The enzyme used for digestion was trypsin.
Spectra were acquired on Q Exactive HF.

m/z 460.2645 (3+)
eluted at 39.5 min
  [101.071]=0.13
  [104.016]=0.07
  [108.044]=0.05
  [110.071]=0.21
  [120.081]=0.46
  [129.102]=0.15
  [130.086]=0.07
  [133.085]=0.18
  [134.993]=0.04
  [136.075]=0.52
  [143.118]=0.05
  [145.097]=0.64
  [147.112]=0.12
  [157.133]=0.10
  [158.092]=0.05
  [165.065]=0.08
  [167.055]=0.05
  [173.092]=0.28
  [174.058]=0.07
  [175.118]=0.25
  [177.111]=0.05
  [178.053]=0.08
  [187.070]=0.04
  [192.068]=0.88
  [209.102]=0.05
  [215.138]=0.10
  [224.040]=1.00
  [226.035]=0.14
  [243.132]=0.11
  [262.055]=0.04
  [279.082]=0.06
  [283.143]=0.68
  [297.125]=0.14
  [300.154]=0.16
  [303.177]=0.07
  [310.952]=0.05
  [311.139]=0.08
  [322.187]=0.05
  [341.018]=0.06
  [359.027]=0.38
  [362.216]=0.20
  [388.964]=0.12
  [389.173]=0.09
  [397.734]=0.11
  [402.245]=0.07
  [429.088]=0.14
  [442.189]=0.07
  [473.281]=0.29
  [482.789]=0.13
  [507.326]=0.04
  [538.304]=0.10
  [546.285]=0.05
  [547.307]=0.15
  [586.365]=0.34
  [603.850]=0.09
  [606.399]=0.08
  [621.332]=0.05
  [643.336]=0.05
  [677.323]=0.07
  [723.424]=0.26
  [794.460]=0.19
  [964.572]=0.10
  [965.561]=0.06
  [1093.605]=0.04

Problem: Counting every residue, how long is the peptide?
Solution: It has 13 residues.

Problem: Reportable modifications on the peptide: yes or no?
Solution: Modifications to report: none.

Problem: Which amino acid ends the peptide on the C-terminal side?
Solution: R = arginine.

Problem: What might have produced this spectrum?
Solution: TALEGLAHLAVQR (confidence 0.99)

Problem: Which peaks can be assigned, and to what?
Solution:
- 145.097: a2
- 586.365: y5
- 473.281: y4
- 173.092: b2
- 723.424: y6
- 175.118: y1
- 110.071: H immonium
- 362.216: y6^2+
- 794.460: y7
- 300.154: internal LEG
- 547.307: y10^2+
- 482.789: y9^2+
- 101.071: Q immonium
- 397.734: y7^2+
- 538.304: y10-18^2+
- 964.572: y9
- 603.850: y11^2+
- 303.177: y2
- 402.245: y3
- 322.187: internal LAH
- 158.092: y1-17
- 1093.605: y10

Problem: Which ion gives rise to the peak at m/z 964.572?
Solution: The identity of the m/z 964.572 peak is y9: the last 9 residues (GLAHLAVQR), charge 1+.

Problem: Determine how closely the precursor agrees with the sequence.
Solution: Error -0.9 ppm vs. calculated m/z 460.2649.

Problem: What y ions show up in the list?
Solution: y1, y2, y3, y4, y5, y6, y7, y9, y10 and y11.